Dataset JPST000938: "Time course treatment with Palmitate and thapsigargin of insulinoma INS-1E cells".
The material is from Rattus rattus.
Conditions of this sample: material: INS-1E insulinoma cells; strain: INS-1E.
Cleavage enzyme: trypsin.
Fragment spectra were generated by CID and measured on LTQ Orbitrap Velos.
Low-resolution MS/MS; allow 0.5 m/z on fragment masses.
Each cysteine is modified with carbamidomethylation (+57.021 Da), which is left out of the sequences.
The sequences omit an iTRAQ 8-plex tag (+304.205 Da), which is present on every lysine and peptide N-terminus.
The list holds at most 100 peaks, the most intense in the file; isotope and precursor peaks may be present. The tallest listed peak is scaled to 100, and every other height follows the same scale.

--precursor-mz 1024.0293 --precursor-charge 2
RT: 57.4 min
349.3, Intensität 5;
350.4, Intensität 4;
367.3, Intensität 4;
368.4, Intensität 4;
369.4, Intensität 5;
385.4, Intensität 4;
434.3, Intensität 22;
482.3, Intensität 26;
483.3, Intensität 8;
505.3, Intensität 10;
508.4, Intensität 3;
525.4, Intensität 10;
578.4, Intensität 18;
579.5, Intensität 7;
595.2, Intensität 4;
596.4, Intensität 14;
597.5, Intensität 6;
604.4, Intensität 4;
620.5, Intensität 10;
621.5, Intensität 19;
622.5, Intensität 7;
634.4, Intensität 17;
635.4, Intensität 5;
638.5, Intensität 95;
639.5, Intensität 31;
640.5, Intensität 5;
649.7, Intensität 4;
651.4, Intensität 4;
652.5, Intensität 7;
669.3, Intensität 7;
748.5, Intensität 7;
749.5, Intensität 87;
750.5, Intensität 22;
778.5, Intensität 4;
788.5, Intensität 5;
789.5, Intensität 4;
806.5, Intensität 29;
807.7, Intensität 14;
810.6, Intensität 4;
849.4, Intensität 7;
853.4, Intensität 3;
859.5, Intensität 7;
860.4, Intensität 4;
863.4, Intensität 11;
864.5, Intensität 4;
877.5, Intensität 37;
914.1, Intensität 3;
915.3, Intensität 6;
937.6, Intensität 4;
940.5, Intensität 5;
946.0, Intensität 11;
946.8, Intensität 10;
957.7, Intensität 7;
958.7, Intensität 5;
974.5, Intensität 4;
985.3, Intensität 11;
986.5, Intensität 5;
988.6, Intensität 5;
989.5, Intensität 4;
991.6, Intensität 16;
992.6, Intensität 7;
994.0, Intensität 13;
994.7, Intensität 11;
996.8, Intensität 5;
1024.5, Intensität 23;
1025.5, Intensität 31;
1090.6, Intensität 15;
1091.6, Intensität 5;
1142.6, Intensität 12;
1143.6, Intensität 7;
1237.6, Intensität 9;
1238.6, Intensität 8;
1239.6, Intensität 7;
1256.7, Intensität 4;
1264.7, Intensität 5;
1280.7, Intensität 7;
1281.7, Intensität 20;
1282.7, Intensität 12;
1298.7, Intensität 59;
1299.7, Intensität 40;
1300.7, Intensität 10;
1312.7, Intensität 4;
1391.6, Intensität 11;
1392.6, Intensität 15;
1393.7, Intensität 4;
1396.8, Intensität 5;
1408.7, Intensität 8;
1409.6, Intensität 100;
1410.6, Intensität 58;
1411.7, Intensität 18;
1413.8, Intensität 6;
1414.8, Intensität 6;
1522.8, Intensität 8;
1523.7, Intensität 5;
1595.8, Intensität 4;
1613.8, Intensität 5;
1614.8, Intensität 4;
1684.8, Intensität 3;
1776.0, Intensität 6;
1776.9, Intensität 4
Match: EAEDNQVFGDLPRPR
Certainty: 0.99
Modifications: only the fixed ones; Molecular formula: C81[13C]7H139N26[15N]O29; Share of listed intensity explained: 64%; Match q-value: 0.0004; Order taken from the database: G9-D10, P12-R13, P14-R15
Ions assigned: 434.3: b_1; 505.3: b_2; 508.4: y_4-NH3; 525.4: y_4; 620.5: y_5-H2O; 621.5: y_5-NH3; 622.5: y_5-NH3 13C; 634.4: b_3; 635.4: b_3 13C; 638.5: y_5; 639.5: y_5 13C; 749.5: b_4; 750.5: b_4 13C; 807.7: y_14++; 810.6: y_7; 863.4: b_5; 864.5: b_5 13C; 940.5: y_8-NH3; 957.7: y_8; 958.7: y_8 13C; 974.5: b_6-NH3; 991.6: b_6; 992.6: b_6 13C; 1090.6: b_7; 1091.6: b_7 13C; 1237.6: b_8; 1238.6: b_8 13C; 1280.7: y_11-H2O; 1281.7: y_11-NH3; 1282.7: y_11-NH3 13C; 1298.7: y_11; 1299.7: y_11 13C; 1391.6: b_10-H2O; 1392.6: b_10-NH3; 1393.7: b_10-NH3 13C; 1396.8: y_12-NH3; 1409.6: b_10; 1410.6: b_10 13C; 1413.8: y_12; 1414.8: y_12 13C; 1522.8: b_11; 1523.7: b_11 13C; 1595.8: y_14-H2O; 1613.8: y_14; 1614.8: y_14 13C; 1776.0: b_13; 1776.9: b_13 13C